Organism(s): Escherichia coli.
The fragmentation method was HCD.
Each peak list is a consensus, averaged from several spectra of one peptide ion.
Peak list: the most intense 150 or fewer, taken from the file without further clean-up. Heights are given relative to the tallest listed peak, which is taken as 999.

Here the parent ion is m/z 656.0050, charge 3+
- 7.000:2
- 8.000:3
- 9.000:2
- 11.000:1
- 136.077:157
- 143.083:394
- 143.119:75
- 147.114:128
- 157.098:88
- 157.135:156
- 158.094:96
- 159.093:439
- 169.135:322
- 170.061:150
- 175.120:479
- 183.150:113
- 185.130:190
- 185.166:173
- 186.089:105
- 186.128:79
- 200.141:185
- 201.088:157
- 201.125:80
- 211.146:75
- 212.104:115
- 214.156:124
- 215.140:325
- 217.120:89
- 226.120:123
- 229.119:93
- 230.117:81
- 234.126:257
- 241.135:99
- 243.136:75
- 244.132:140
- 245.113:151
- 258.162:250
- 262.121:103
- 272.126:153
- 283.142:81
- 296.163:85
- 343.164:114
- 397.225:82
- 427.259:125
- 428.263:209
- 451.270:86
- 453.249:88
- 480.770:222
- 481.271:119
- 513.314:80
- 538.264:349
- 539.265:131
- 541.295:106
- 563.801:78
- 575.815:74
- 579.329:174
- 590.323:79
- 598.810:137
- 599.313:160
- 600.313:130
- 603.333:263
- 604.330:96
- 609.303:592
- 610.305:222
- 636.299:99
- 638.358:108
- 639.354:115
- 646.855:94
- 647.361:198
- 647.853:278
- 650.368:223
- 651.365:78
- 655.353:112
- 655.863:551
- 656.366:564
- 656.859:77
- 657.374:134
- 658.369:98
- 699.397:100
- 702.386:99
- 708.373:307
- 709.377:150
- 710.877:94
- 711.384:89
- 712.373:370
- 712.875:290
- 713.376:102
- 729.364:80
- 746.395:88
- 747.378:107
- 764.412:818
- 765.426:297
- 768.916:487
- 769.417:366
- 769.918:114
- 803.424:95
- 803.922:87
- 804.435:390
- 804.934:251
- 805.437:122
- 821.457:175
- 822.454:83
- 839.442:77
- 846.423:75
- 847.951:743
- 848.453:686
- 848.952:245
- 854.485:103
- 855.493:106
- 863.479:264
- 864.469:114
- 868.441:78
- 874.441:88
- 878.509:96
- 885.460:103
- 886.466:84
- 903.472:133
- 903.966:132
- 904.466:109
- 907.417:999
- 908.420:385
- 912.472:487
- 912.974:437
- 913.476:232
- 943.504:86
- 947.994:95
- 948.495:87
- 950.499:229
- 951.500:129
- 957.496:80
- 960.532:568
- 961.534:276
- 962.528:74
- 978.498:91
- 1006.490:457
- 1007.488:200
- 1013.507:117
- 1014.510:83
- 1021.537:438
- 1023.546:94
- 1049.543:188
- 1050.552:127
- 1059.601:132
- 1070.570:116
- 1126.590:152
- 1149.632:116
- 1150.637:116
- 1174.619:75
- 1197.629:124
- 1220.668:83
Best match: AAESALNIDVPVNAQYIR with a sodium ion in place of a proton (+21.982 Da); the site is not settled
Certainty: secure, 99%
Protein: Hydrogenase-2 large chain (hybC, P0ACE0); Position in protein: 75-92; Species: Escherichia coli
Peaks accounted for:
imm. Y	136.077
b2	143.083
internal AL-CO	157.135
y1-NH3	158.094
y1	175.120
internal AL	185.130
internal NA	186.089
internal AE	201.088
a3	244.132
b3	272.126
y3	451.270
y8 2+	480.770
y8 2+ isotope	481.271
y4	579.329
y10 2+	598.810
y10 2+ isotope	599.313
y5	650.368
y5 isotope	651.365
y12 2+	712.373
y12 2+ isotope	712.875
y12 2+ 2nd isotope	713.376
y6-NH3	747.378
y6	764.412
y6 isotope	765.426
y13 2+	768.916
y13 2+ isotope	769.417
y13 2+ 2nd isotope	769.918
y14 2+	804.435
y14 2+ isotope	804.934
y14 2+ 2nd isotope	805.437
y15-NH3 2+	839.442
y15 2+	847.951
y15 2+ isotope	848.453
y15 2+ 2nd isotope	848.952
y7	863.479
y7 isotope	864.469
y16-H2O 2+	903.472
y16-H2O 2+ isotope	903.966
y16-H2O 2+ 2nd isotope	904.466
b9	907.417
b9 isotope	908.420
y16 2+	912.472
y16 2+ isotope	912.974
y16 2+ 2nd isotope	913.476
y8-NH3	943.504
y17 2+	947.994
y17 2+ isotope	948.495
y8	960.532
y8 isotope	961.534
y8 2nd isotope	962.528
a10	978.498
b10	1006.490
b10 isotope	1007.488
y9	1059.601